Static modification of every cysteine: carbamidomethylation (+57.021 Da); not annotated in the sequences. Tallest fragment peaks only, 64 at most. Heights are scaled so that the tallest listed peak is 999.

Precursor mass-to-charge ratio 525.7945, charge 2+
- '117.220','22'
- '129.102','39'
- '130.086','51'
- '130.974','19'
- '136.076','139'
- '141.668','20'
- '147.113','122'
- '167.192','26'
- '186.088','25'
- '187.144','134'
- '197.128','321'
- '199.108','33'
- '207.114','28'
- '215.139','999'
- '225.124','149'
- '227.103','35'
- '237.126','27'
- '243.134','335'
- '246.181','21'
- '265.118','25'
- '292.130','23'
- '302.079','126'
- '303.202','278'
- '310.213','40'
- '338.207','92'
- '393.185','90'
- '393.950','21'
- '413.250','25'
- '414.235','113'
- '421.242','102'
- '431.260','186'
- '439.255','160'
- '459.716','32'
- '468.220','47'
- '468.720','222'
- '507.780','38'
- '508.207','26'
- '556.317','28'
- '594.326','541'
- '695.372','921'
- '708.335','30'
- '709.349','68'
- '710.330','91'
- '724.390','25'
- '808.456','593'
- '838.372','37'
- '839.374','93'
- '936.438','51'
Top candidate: ELLTYQGVK - 99%
Modified residues: none | Molecular formula: C48H79N11O15 | Theoretical neutral mass: 1049.5757 Da | Precursor error: -1.2 ppm | Share of listed intensity explained: 73% | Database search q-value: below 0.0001 | Source protein: UDP-N-acetylmuramate--L-alanine ligase (murC, A0A3S6QPZ9) | Protein's organism: Liquorilactobacillus hordei
Annotated peaks:
- '117.220','22' (?)
- '129.102','39' (y1-H2O)
- '130.086','51' (y1-NH3)
- '130.974','19' (?)
- '136.076','139' (Imm-Y)
- '141.668','20' (?)
- '147.113','122' (y1)
- '167.192','26' (?)
- '186.088','25' (int QG)
- '187.144','134' (?)
- '197.128','321' (?)
- '199.108','33' (?)
- '207.114','28' (?)
- '215.139','999' (a2)
- '225.124','149' (b2-H2O)
- '227.103','35' (?)
- '237.126','27' (?)
- '243.134','335' (b2)
- '246.181','21' (y2)
- '265.118','25' (int TY)
- '292.130','23' (int YQ)
- '302.079','126' (?)
- '303.202','278' (y3)
- '310.213','40' (?)
- '338.207','92' (b3-H2O)
- '393.185','90' (?)
- '393.950','21' (?)
- '413.250','25' (y4-H2O)
- '414.235','113' (y4-NH3)
- '421.242','102' (?)
- '431.260','186' (y4)
- '439.255','160' (b4-H2O)
- '459.716','32' (?)
- '468.220','47' (?)
- '468.720','222' (?)
- '507.780','38' (?)
- '508.207','26' (?)
- '556.317','28' (?)
- '594.326','541' (y5)
- '695.372','921' (y6)
- '708.335','30' (?)
- '709.349','68' (?)
- '710.330','91' (?)
- '724.390','25' (?)
- '808.456','593' (y7)
- '838.372','37' (?)
- '839.374','93' (?)
- '936.438','51' (?)

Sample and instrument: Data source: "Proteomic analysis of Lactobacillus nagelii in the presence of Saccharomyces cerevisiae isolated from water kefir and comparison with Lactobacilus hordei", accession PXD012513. Experimental condition: organism: Liquorilactobacillus hordei; strain: TMW 1.1822; material: whole culture cells; treatment: none (single culture); time: 10 hour; medium: water kefir medium. The peptides result from digestion with trypsin. For these measurements the instrument was Q Exactive HF and fragmentation was done by HCD.